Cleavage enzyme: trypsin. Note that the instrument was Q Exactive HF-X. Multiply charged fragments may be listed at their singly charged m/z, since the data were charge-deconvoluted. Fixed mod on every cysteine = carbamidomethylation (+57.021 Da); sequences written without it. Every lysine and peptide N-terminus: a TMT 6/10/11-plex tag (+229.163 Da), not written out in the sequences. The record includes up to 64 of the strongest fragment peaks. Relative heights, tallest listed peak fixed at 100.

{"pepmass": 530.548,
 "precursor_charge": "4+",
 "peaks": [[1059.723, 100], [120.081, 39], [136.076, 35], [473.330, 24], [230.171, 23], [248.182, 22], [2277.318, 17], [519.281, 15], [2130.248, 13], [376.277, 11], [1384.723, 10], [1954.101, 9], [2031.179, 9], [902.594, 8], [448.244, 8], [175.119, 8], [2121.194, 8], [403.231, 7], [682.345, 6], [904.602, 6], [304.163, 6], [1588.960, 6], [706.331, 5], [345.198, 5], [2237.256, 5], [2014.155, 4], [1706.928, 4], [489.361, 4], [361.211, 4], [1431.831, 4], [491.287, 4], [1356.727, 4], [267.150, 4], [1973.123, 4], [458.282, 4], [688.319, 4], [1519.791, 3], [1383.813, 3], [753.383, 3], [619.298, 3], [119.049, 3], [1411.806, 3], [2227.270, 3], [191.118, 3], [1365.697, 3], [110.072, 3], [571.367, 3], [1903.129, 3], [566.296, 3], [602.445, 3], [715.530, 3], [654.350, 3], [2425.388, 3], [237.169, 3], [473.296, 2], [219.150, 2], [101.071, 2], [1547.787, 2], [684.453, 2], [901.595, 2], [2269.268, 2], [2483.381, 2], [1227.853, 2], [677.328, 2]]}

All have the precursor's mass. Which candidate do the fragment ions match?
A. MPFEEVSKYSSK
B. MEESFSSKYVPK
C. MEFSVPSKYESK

Final answer: B, MEESFSSKYVPK.

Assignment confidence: 99%
Assigned peaks: 376.28 -> y1, 473.33 -> y2, 237.17 -> y2^2, 361.21 -> b1, 619.30 -> b3, 706.33 -> b4, 1384.72 -> b8, 1547.79 -> b9, 688.32 -> b4-18, 1356.73 -> a8, 1519.79 -> a9, 120.08 -> immonium F, 136.08 -> immonium Y, 230.17 -> intact tag